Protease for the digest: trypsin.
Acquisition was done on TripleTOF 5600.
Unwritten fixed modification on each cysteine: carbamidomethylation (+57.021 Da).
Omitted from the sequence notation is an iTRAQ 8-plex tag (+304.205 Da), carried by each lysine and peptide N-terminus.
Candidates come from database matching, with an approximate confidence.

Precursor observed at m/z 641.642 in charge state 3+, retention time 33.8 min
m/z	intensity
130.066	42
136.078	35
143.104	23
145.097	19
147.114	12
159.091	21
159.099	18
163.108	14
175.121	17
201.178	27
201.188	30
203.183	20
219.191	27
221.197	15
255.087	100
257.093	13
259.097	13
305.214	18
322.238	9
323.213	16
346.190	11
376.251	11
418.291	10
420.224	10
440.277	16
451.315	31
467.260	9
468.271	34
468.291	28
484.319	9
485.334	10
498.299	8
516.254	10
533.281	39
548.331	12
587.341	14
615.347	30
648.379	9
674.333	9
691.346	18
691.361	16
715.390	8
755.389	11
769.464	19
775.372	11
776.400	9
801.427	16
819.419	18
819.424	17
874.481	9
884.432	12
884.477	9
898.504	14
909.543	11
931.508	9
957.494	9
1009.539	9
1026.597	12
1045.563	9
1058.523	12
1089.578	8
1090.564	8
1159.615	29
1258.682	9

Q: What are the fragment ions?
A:
m/z 175.121: y1+ +R
m/z 533.281: y4+ +PNF
m/z 775.372: y6+ +NQ
m/z 468.271: b1+ +Y
m/z 615.347: b2+ +F
m/z 801.427: b3+ +W
m/z 516.254: y4-NH3+
m/z 957.494: y8-CH4SO+
m/z 884.477: b4-H2O+
m/z 440.277: a1+
m/z 587.341: a2+
m/z 136.078: immonium Y
m/z 159.091: immonium W
m/z 305.214: tag ion

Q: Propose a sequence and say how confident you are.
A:
1) YFWTM(+15.99)VNQPNFR (very strong, 98%)

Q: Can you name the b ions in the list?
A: b1, b2 and b3.

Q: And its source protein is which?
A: Elongation factor 1-gamma (Ahy_B08g089274, A0A444XX41), residues 213 to 224; the same sequence is also encoded elsewhere (other genes: 1).

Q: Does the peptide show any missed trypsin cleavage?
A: No missed sites.